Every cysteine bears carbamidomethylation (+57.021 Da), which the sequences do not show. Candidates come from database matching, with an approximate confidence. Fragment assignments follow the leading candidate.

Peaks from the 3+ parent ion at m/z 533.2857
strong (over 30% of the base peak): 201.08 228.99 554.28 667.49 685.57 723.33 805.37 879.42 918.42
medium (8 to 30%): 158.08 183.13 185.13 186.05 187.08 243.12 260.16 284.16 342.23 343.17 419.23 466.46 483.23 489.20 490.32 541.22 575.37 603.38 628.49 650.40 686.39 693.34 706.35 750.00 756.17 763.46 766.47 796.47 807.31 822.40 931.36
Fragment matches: 284.16 -> y2, 483.23 -> y4, 554.28 -> y5, 667.49 -> y6, 796.47 -> y7, 628.49 -> y11^2, 685.57 -> y12^2, 750.00 -> y13^2, 228.99 -> b2, 931.36 -> b8, 466.46 -> b8^2, 650.40 -> y6-NH3, 201.08 -> a2
Sequence: VENAQFLEIAAQHK
Match confidence: 99%
Matched intensity: 47%
Bond coverage: 8 of 13
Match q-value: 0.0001
Neutral mass: 1596.835 Da

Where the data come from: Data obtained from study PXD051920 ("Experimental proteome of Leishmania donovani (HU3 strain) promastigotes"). The sample was prepared from Leishmania donovani. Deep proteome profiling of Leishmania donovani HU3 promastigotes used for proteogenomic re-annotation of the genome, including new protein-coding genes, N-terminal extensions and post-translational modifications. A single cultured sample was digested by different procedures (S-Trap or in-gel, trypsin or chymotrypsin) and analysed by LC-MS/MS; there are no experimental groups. Sample details: strain: HU3; material: promastigote cells; time: mid-logarithmic growth phase; medium: RPMI with 10% fetal bovine serum and hemin. The digestion used trypsin. Measurements were performed with LTQ Orbitrap Velos as the instrument. MS2 resolution: low (0.5 m/z tolerance).